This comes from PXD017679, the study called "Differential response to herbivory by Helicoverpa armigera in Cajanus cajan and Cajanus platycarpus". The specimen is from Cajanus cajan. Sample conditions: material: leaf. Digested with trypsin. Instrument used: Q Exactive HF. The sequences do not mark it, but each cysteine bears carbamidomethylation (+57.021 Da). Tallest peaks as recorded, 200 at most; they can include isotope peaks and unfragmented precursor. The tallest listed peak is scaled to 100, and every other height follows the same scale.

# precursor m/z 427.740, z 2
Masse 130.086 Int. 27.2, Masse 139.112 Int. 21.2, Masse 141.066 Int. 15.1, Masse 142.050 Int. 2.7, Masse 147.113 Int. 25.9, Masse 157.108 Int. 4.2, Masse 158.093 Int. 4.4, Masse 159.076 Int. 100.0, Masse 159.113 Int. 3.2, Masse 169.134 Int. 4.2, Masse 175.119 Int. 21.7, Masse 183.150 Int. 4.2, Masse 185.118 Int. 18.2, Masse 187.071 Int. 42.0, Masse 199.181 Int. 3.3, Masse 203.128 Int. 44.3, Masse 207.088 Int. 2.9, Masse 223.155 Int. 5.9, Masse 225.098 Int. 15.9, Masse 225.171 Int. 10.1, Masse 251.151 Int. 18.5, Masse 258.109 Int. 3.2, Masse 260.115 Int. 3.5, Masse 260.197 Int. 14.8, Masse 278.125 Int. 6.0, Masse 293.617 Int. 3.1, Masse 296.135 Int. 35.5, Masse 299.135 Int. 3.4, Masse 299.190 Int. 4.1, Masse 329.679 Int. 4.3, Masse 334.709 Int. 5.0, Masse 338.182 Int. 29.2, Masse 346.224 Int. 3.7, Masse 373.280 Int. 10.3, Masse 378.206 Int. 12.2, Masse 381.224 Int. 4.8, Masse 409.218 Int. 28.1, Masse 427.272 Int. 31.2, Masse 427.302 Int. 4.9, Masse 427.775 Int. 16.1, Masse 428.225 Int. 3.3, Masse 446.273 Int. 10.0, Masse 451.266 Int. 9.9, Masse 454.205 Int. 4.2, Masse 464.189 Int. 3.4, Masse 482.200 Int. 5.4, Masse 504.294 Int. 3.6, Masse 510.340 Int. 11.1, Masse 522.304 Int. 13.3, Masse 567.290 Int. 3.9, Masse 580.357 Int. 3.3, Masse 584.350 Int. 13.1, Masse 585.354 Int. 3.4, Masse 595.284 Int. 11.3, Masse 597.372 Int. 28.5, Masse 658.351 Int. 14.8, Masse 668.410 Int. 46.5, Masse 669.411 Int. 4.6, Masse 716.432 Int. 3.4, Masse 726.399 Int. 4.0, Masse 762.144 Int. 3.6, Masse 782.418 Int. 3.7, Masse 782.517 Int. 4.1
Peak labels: y1+ 147.11; y2+ 260.20; y3+ 373.28; y4+ 510.34; y5+ 597.37; y5++ 299.19; y6+ 668.41; y6++ 334.71; b2+ 187.07; b3+ 258.11; b5+ 482.20; b6+ 595.28; y1-NH3+ 130.09; b5-H2O+ 464.19; a2+ 159.08; a5+ 454.21; a6+ 567.29; internal SH-H2O 207.09; internal HL-CO 223.16; internal SH 225.10; internal HL 251.15; internal ASH-H2O 278.13; internal ASH 296.14; internal SHL 338.18; internal ASHL 409.22; internal SHLL 451.27; y6+ isotope 669.41
Call: DAASHLLK
Confidence: 0.99
Molecular formula: C37H63N11O12; Calculated monoisotopic mass: 853.4658 Da; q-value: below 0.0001